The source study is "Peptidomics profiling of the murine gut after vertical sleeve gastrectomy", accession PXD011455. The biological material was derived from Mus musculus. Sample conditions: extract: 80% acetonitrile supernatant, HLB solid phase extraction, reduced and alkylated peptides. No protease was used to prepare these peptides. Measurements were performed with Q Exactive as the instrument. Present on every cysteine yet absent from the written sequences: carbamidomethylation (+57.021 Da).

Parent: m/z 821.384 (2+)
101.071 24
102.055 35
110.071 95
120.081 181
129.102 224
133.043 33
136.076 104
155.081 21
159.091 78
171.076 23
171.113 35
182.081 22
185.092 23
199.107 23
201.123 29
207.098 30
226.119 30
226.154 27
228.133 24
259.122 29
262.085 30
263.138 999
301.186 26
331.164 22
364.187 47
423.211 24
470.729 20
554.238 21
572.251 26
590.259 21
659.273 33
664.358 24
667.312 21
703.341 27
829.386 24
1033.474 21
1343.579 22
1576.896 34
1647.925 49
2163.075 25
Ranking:
  LGSTCLASGWGSTTPF | medium
  LGSTCALSGWGSTTPF | very low
The peaks leave doubt about the order of one residue pair.
Ion assignments for the leading candidate:
263.138: y2
364.187: y3
171.113: b2
703.341: b7
1033.474: b10
829.386: b9-H2O
199.107: internal-TP
262.085: internal-TC
120.081: F immonium
133.043: C(cam) immonium
159.091: W immonium